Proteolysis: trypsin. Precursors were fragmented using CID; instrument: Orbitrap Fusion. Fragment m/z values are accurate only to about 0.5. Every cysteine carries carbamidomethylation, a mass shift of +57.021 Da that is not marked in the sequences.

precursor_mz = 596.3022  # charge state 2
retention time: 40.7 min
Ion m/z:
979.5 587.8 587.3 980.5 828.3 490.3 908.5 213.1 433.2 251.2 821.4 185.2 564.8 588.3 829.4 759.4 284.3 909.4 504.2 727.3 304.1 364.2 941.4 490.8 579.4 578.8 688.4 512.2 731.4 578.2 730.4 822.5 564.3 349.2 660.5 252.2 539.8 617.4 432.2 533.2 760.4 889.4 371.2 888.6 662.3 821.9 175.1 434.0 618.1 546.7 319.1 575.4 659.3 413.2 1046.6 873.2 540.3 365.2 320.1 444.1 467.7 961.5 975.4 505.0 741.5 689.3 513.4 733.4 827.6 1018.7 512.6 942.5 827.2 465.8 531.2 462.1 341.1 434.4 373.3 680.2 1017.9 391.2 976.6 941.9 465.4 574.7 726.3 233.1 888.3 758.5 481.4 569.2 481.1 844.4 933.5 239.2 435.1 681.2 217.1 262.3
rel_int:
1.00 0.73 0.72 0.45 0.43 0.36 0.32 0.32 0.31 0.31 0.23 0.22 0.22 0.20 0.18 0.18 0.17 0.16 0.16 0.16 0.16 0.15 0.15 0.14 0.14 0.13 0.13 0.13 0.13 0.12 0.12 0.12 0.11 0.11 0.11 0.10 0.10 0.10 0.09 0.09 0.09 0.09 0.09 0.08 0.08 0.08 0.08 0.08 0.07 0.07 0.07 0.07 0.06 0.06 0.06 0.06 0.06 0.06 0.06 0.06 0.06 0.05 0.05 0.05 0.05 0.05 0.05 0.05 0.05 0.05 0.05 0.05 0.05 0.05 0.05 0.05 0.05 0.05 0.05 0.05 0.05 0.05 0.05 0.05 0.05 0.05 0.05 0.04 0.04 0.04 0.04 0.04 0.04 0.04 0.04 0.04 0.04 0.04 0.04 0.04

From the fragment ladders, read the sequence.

The 2+ precursor ion, m/z 596.3022, has neutral mass 1190.590 Da.

Reading the y ions from the C-terminus, with water plus a proton (19.018) as the start:
y1 175.1: +156.1 = R
y2 304.1: +129.0 = E
y3 433.2: +129.1 = E
y4 504.2: +71.0 = A
y5 617.4: +113.2 = L/I
y7 821.4: +204.0 = possibly F + G, or G + M(+15.99)
y8 908.5: +87.1 = S
y9 979.5: +71.0 = A
Whole peptide (MH+) minus the last y ion: 212.1 = possibly D + P, or L/I + V

b series from the N-terminal end, starting value H+ (1.007):
b2 213.1: +212.1 = possibly D + P, or L/I + V
b3 284.3: +71.2 = A
b4 371.2: +86.9 = S
b6 575.4: +204.2 = possibly F + G, or G + M(+15.99)
b7 688.4: +113.0 = L/I
b8 759.4: +71.0 = A
b9 888.6: +129.2 = E
Gap between the last b ion and the whole peptide (MH+, less water): 285.0 = possibly E + R, or V + W

That gives [gap 212.1]AS[gap 204.2]LAEER; these steps do not settle the rest. I and L are not distinguished.

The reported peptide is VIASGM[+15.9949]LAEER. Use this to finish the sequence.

The gap of 212.1 is VI, calculated 212.152.
The gap of 204.2 is GM[+15.9949], calculated 204.057.
Whole peptide: calculated 1190.597 Da, measured 1190.590.

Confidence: near certain, 99%
Peak identities:
- y1, 175.1
- a2, 185.2
- b2, 213.1
- b3, 284.3
- y2, 304.1
- b4, 371.2
- y3, 433.2
- y3 isotope, 434.0
- y9++, 490.3
- y4, 504.2
- y4 isotope, 505.0
- b6, 575.4
- parent-H2O++, 587.8
- y5, 617.4
- b7, 688.4
- b7 isotope, 689.3
- a8, 731.4
- b8, 759.4
- b8 isotope, 760.4
- y7, 821.4
- b9, 888.6
- y8, 908.5
- y8 isotope, 909.4
- y9-H2O, 961.5
- y9, 979.5
- y9 isotope, 980.5